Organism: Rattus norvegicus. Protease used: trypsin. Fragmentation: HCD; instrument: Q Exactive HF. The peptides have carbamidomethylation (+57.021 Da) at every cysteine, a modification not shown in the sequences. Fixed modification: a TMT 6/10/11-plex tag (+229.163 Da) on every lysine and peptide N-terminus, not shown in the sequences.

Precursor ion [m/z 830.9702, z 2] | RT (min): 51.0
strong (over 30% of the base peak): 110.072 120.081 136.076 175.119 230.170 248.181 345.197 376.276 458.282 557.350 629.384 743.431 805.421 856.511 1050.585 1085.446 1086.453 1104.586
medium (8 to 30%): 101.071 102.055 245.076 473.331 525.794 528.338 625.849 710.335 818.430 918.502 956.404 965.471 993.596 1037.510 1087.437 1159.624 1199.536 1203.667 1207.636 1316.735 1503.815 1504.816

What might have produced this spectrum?
DLVWLPIEQYR
Probability correct: 99%

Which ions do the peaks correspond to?
175.119 -> y1 | 805.421 -> y6 | 918.502 -> y7 | 1104.586 -> y8 | 1316.735 -> y10 | 345.197 -> b1 | 458.282 -> b2 | 557.350 -> b3 | 743.431 -> b4 | 856.511 -> b5 | 101.071 -> Q immonium | 102.055 -> E immonium | 136.076 -> Y immonium | 230.170 -> whole tag